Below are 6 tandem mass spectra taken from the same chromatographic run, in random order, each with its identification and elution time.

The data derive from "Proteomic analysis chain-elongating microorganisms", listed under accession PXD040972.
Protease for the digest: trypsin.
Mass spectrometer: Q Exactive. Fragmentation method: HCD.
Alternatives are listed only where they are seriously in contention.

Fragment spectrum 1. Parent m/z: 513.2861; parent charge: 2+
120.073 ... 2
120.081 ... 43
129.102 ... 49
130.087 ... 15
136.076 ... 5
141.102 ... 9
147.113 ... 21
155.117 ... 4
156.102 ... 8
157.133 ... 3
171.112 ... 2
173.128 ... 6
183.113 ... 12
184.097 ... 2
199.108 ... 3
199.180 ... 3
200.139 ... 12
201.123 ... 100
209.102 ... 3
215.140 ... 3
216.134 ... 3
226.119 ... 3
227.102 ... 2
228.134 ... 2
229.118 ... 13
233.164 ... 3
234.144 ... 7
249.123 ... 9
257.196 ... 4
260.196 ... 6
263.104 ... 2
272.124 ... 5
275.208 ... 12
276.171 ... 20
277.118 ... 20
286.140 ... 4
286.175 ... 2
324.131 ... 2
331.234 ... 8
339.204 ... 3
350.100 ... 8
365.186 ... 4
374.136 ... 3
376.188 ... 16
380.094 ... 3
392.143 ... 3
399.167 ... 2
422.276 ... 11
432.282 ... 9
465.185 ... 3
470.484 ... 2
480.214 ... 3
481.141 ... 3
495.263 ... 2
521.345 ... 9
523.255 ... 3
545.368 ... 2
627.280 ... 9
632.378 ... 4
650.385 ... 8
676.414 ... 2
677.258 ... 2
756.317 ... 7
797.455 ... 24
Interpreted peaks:
147.113 y1 +K
275.208 y2 +K
422.276 y3 +F
521.345 y4 +V
650.385 y5 +E
797.455 y6 +F
229.118 b2 +N[Deamidated]I
376.188 b3 +F
129.102 y1-H2O
130.087 y1-NH3
257.196 y2-H2O
632.378 y5-H2O
201.123 a2
249.123 FE-CO internal
276.171 FK internal
277.118 FE internal
523.255 FEVF internal
120.081 Imm-F
Match: N[Deamidated]IFEVFKK
Est. probability: 0.98
RT: 79.9 min

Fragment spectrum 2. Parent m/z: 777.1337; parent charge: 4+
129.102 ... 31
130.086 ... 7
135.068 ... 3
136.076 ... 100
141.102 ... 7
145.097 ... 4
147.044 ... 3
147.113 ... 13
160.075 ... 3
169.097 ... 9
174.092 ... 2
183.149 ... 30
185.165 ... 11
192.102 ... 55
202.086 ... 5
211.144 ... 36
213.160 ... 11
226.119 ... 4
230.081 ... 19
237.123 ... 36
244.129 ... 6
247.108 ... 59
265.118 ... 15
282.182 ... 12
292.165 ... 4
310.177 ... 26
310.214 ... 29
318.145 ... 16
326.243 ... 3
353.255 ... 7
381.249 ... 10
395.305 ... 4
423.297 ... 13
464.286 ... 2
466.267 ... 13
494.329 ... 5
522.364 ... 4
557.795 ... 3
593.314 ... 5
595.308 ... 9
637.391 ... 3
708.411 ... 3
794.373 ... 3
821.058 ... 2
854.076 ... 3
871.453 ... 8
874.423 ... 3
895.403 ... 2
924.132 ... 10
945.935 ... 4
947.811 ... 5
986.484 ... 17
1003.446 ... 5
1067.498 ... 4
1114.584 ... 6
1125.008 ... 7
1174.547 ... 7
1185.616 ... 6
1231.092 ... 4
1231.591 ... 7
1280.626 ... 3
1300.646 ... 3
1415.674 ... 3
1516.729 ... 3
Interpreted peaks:
147.113 y1 +K
310.177 y2 +Y
466.267 y4 +GV
595.308 y5 +E
871.453 y7 +YI
986.484 y8 +D
1114.584 y9 +K
557.795 y9++
1185.616 y10 +A
593.314 y10++
1300.646 y11 +N[Deamidated]
1415.674 y12 +D
1516.729 y13 +T
794.373 y14++ +A
895.403 y16++ +SD
945.935 y17++ +T
1003.446 y18++ +D
1067.498 y19++ +K
1125.008 y20++ +D
1174.547 y21++ +V
1231.092 y22++ +L
821.058 y22+++
1280.626 y23++ +V
854.076 y23+++
924.132 y25+++ +PL
947.811 y26+++ +A
265.118 b2 +YT
129.102 y1-H2O
130.086 y1-NH3
292.165 y2-H2O
247.108 b2-H2O
318.145 b3-H2O
237.123 a2
141.102 AP-CO internal
169.097 AP internal
183.149 PL-CO internal
185.165 LV-CO internal
211.144 PL internal
213.160 LV internal
244.129 DK internal
282.182 APL internal
310.214 PLV internal
326.243 LVL internal
381.249 APLV internal
423.297 PLVL internal
522.364 PLVLV internal
637.391 PLVLVD internal
136.076 Imm-Y
1231.591 y22++ 13C
Match: YTAPLVLVDKDTSDATDN[Deamidated]AKDYIEGVYK
Est. probability: 0.99
RT: 111.4 min

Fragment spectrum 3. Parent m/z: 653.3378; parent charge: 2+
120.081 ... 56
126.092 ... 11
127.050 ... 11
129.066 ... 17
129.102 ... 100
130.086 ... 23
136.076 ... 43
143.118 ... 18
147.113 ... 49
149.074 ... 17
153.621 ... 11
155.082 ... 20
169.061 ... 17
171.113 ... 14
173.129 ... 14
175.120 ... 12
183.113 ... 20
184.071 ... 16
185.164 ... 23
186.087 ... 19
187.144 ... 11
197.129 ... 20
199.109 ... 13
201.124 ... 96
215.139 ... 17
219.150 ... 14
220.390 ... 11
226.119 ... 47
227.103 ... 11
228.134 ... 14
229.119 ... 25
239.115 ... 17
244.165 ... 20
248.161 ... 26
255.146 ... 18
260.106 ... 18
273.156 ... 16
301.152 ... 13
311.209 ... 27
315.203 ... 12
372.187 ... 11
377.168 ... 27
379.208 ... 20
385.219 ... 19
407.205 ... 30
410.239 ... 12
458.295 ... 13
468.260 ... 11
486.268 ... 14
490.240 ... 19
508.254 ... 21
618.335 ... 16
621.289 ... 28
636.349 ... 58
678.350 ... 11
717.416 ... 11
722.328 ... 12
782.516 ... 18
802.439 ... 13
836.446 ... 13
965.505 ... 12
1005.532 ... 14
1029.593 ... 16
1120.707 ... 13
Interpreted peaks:
147.113 y1 +K
377.168 y3 +N[Deamidated]D
621.289 y5 +PF
722.328 y6 +T
1005.532 y9 +AIV
301.152 b4
372.187 b5 +A
129.102 y1-H2O
130.086 y1-NH3
127.050 b2-H2O
184.071 b3-H2O
273.156 a4
120.081 Imm-F
Match: GSGVAIVTPFN[Deamidated]DK
Est. probability: 0.90
RT: 76.8 min

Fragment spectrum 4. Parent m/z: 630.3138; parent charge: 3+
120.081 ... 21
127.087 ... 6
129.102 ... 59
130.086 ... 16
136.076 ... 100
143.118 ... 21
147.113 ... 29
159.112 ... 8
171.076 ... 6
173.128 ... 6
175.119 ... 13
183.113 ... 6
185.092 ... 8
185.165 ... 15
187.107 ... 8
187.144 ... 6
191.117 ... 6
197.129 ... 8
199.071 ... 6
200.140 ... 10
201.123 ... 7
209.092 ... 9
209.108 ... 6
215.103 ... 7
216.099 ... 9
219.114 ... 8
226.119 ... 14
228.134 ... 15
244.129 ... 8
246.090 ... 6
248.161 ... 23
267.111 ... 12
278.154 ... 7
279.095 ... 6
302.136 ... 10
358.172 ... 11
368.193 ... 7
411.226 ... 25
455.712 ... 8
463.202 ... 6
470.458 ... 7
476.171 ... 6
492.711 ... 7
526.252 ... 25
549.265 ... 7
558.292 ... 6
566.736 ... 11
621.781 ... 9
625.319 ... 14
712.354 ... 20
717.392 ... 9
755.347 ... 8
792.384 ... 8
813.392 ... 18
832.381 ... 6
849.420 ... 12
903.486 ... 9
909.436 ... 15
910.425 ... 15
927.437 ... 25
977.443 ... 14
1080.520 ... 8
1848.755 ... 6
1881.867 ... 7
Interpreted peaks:
147.113 y1 +K
248.161 y2 +T
411.226 y3 +Y
526.252 y4 +D
625.319 y5 +V
712.354 y6 +S
813.392 y7 +T
927.437 y8 +N
244.129 b2 +DK
358.172 b3 +N
558.292 b5 +LS
792.384 b7 +AY
849.420 b8 +G
129.102 y1-H2O
130.086 y1-NH3
909.436 y8-H2O
910.425 y8-NH3
455.712 y8-NH3++
1080.520 y10-NH3
226.119 b2-H2O
171.076 b3-NH3++
832.381 b8-NH3
159.112 SV-CO internal
173.128 LS-CO internal
183.113 LS-H2O internal
187.107 SV internal
200.140 NL-CO internal
201.123 LS internal
215.103 VD internal
216.099 NT internal
228.134 NL internal
279.095 DY internal
302.136 SVD internal
136.076 Imm-Y
Match: DKNLSAYGLNTSVDYTK
Est. probability: 0.99
RT: 71.1 min

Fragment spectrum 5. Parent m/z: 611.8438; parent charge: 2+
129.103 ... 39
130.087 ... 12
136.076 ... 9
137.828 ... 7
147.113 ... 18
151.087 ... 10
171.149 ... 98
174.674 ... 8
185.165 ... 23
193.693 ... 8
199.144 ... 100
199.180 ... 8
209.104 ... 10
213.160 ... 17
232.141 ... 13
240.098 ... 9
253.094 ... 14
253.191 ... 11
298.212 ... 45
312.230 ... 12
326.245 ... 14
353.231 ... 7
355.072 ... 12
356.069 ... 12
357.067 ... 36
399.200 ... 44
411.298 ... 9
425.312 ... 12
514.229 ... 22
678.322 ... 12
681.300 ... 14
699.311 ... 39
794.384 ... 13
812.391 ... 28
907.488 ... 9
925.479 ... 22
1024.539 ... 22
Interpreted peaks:
147.113 y1 +K
399.200 y3 +HD
514.229 y4 +N[Deamidated]
699.311 y6 +GQ
812.391 y7 +L
925.479 y8 +L
1024.539 y9 +V
199.144 b2 +VV
298.212 b3 +V
411.298 b4 +L
129.103 y1-H2O
130.087 y1-NH3
681.300 y6-H2O
794.384 y7-H2O
171.149 a2
185.165 VL-CO internal
213.160 VL internal
253.094 N[Deamidated]H internal
312.230 VVL internal
326.245 VLL internal
425.312 VVLL internal
Match: VVVLLGQN[Deamidated]HDK
Est. probability: 0.98
RT: 35.1 min

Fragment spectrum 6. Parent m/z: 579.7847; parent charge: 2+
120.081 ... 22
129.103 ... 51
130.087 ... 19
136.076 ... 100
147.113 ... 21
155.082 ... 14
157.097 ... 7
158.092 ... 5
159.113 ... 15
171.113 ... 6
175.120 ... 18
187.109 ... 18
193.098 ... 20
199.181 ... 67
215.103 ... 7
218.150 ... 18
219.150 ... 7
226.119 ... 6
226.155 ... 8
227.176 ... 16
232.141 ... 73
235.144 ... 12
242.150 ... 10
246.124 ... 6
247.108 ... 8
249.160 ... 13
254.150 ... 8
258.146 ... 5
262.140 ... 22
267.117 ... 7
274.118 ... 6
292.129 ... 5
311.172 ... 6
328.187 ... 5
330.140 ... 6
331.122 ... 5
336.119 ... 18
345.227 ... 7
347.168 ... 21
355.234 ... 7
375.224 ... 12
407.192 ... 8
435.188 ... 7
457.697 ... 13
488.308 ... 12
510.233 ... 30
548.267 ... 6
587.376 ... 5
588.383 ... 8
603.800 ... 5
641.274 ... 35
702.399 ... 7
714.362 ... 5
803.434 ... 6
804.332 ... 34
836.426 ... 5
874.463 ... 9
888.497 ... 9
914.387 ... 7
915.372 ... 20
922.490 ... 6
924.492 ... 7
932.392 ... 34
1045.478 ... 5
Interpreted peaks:
175.120 y1 +R
232.141 y2 +G
347.168 y3 +N[Deamidated]
510.233 y4 +Y
641.274 y5 +M
804.332 y6 +Y
932.392 y7 +Q
1045.478 y8 +L
227.176 b2 +LL
355.234 b3 +Q
158.092 y1-NH3
330.140 y3-NH3
247.108 y4-NH3++
915.372 y7-NH3
199.181 a2
242.150 LQ internal
292.129 QY internal
336.119 YN[Deamidated]G internal
136.076 Imm-Y
Match: LLQYMYN[Deamidated]GR
Est. probability: 0.99
RT: 65.6 min